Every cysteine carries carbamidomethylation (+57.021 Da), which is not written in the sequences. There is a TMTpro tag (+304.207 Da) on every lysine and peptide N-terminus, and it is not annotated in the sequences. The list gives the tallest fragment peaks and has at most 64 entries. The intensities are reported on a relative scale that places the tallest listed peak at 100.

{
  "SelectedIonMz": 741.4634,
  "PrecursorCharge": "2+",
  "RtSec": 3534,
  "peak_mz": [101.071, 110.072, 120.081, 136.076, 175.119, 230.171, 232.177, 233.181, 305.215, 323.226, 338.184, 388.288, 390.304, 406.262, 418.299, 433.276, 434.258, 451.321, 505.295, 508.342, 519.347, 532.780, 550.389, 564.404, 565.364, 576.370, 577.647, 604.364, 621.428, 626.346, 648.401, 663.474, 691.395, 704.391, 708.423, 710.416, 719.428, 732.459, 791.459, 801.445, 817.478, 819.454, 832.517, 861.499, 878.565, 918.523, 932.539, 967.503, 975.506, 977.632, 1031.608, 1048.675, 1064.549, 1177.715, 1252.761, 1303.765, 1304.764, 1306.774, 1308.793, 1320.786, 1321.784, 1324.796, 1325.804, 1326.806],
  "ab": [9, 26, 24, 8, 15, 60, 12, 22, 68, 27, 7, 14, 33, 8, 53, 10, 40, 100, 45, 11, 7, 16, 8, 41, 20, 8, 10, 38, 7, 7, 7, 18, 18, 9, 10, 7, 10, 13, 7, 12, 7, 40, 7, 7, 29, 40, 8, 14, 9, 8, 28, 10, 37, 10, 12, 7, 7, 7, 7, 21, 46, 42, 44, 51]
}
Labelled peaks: 451.321 [y1], 564.404 [y2], 663.474 [y3], 878.565 [y5], 977.632 [y6], 1048.675 [y7], 434.258 [b1], 505.295 [b2], 604.364 [b3], 691.395 [b4], 819.454 [b5], 918.523 [b6], 1031.608 [b7], 801.445 [b5-H2O], 406.262 [a1], 576.370 [a3], 791.459 [a5], 732.459 [p-H2O²⁺], 101.071 [imm. Q], 305.215 [whole tag]
Shortlist:
  EAVSQVLK (0.99)
Calculated mass: 1480.9110 Da
Error: +0.8 ppm
Bonds covered: 7 of 7
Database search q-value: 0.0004
Protein match: Transcription factor SOX-9 (SOX9, P48436)
Protein positions: 75-82
Order taken from the database: none

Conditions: Sample conditions: organism: Homo sapiens; influenza A virus; strain: A549; material: cells; fraction: F13. Peptides were generated by digestion with trypsin. Ions fragmented via HCD.